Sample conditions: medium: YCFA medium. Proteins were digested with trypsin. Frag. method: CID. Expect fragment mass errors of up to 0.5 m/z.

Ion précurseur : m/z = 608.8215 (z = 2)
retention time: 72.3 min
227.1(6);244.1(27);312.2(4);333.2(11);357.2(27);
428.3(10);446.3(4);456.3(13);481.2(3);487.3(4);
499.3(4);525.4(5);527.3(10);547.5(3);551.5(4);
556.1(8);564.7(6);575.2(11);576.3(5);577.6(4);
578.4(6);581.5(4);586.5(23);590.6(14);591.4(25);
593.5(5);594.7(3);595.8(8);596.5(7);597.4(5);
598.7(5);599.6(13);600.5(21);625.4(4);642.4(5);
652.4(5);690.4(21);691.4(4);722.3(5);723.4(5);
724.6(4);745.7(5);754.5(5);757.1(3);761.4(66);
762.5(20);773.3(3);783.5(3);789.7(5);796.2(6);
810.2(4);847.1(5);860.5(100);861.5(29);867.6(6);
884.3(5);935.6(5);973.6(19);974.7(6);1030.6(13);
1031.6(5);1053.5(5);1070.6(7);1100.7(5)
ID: WGIVADEIWK - firm
Modified residues: none; Calculated mass: 1215.6288 Da; Bond coverage: 9 of 9; Source protein: Radical SAM superfamily enzyme, MoaA/NifB/PqqE/SkfB family (SAMN02745229_00453, A0A1M5T0C9); Species: Butyrivibrio fibrisolvens; Residues whose order the peaks leave open: none
Assignments: y7 at 860.5 | y6 at 761.4 | y7 13C at 861.5 | b3 at 357.2 | b2 at 244.1 | y5 at 690.4 | y6 13C at 762.5 | y8 at 973.6 | b4 at 456.3 | prec-H2O^2 at 599.6 | y9 at 1030.6 | y4 at 575.2 | y2 at 333.2 | a4 or y3-H2O at 428.3 | b5 at 527.3 | b9 at 1070.6 | y8 13C at 974.7 | y9 13C at 1031.6 | y4 13C at 576.3 | b6 at 642.4 | y3 at 446.3 | y8^2 at 487.3 | a5 at 499.3 | y5 13C at 691.4